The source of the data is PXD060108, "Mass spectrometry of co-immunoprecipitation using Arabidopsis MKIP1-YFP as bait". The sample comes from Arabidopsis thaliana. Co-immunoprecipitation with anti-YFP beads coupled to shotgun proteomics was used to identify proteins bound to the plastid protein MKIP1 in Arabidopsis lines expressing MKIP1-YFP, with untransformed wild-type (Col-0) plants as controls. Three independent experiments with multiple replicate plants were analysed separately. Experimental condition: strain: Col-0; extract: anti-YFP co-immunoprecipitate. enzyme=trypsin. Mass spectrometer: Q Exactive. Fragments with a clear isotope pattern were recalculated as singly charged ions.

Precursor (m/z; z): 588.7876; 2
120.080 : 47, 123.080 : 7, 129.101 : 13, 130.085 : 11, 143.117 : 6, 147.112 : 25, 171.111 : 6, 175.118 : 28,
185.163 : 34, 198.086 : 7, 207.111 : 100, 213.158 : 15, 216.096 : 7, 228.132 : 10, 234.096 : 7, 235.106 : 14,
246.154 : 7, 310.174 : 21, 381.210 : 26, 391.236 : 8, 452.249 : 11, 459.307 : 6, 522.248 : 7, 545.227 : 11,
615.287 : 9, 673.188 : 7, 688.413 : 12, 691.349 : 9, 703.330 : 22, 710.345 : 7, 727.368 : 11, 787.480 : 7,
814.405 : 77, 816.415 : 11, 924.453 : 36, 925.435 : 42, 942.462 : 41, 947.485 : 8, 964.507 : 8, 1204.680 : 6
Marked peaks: 147.112 [y1] | 310.174 [y2] | 381.210 [y3] | 452.249 [y4] | 727.368 [y6] | 814.405 [y7] | 942.462 [y8] | 235.106 [b2] | 129.101 [y1-H2O] | 130.085 [y1-NH3] | 710.345 [y6-NH3] | 924.453 [y8-H2O] | 925.435 [y8-NH3] | 207.111 [a2] | 198.086 [int QS-H2O] | 216.096 [int QS] | 120.080 [immonium F]
Proposed sequence: SFQSQFAAYK
Conf.: confident
Intensity explained: 66% | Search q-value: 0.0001 | Residues whose order the peaks leave open: S1-F2, Q5-F6